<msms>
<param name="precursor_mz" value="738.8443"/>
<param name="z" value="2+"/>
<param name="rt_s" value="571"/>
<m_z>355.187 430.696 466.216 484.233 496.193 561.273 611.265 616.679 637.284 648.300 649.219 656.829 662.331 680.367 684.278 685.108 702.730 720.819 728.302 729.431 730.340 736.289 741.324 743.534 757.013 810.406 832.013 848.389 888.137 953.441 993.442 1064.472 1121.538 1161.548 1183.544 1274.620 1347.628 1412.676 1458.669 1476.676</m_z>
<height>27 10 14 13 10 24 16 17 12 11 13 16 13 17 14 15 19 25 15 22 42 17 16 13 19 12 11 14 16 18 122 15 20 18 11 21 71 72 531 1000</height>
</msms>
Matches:
1) EPEKPVADSETKM[Oxidation] | 0.99
Modified residues: oxidation on M13; Calculated mass: 1475.6814 Da; Precursor error: -5.0 ppm; Intensity explained: 56%; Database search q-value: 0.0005; From protein: Excitatory amino acid transporter 1 (Slc1a3, P24942); Protein's organism: Rattus norvegicus; Precursor neutral mass: 1475.674 Da; Residues whose order the peaks leave open: P2-E3, P5-D8, E10-T11, K12-M13
Marked peaks: 466.216 is b4-H2O, 484.233 is b4, 561.273 is y10(2+), 611.265 is y5, 953.441 is b9, 993.442 is y9, 1064.472 is b10-H2O, 1121.538 is y10, 1183.544 is b11, 1347.628 is y12, 1476.676 is p

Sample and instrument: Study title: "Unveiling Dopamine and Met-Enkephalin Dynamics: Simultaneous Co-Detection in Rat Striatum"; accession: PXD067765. The sample was prepared from Rattus norvegicus. Experimental condition: material: striatal slice releasate; extract: C18 microbead capture. The experiment did not involve protease digestion of the sample. Analysis was carried out on timsTOF Pro 2.